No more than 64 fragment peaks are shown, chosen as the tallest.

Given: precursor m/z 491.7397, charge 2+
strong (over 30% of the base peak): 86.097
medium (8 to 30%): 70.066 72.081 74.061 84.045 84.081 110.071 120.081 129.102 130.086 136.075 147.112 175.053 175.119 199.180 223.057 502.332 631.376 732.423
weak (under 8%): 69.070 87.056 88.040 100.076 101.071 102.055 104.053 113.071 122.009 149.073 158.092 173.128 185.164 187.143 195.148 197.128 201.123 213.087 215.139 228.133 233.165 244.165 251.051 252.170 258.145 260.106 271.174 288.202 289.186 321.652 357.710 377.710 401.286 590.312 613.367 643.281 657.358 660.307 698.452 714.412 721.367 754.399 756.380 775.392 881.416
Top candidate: TC[Methylthio]TETILR
ID confidence: 99%
Bonds covered: 7 of 7 | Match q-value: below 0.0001 | Protein's organism: Saccharomyces cerevisiae | Precursor neutral mass: 981.465 Da
Fragment assignments: 175.119 is y1 +R; 288.202 is y2 +L; 401.286 is y3 +I; 502.332 is y4 +T; 631.376 is y5 +E; 732.423 is y6 +T; 881.416 is y7 +C[Methylthio]; 251.051 is b2 +TC[Methylthio]; 158.092 is y1-NH3; 271.174 is y2-NH3; 613.367 is y5-H2O; 714.412 is y6-H2O; 357.710 is y6-H2O²⁺; 74.061 is a1; 223.057 is a2; 187.143 is TI-CO internal; 197.128 is TI-H2O internal; 215.139 is TI internal; 84.045 is imm(E-H2O); 86.097 is imm(L/I); 102.055 is imm(E)

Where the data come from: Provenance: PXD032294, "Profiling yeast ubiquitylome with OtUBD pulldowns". The sample was prepared from Saccharomyces cerevisiae. Experimental condition: material: whole cell lysate, affinity pulldown eluate; medium: YPD; time: mid-exponential phase. Enzyme: trypsin. The measurements were made on Q Exactive.